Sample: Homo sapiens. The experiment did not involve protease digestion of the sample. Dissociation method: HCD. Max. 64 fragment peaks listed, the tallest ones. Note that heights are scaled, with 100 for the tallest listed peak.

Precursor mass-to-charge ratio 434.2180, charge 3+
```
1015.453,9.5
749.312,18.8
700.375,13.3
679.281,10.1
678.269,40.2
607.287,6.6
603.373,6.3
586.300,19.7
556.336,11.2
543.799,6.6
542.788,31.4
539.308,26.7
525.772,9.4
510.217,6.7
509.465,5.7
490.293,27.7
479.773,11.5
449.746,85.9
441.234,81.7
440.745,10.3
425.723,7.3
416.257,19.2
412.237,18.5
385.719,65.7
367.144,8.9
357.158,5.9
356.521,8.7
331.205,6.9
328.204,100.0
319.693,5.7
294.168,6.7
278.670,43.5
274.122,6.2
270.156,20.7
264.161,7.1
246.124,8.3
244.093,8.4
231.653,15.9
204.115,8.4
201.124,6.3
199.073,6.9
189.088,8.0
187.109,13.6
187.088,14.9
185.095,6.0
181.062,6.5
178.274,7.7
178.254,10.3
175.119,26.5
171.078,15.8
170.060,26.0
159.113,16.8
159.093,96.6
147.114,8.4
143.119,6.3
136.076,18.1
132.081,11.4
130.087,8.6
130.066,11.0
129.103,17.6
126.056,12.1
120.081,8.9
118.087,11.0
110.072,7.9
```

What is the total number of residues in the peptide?
10 residues in total.

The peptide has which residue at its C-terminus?
Arginine [R].

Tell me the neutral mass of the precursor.
Using (m/z − 1.00728) × 3, the mass is 1299.632 Da.

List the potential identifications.
ESWQDVPQRR
Estimated confidence: 0.99

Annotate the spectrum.
175.119 y1
556.336 y4
278.670 y4 2+
328.204 y5 2+
385.719 y6 2+
449.746 y7 2+
542.788 y8 2+
586.300 y9 2+
539.308 y4-NH3
270.156 y4-NH3 2+
319.693 y5-NH3 2+
440.745 y7-H2O 2+
441.234 y7-NH3 2+
199.073 b2-H2O
189.088 a2
244.093 int QD
159.093 immonium W

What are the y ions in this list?
y1, y4, y5, y6, y7, y8 and y9.

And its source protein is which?
Histone-lysine N-methyltransferase 2B (KMT2B, Q9UMN6), residues 334 to 343.

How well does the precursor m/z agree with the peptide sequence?
theoretical_mz=434.2179; error=+0.1 ppm.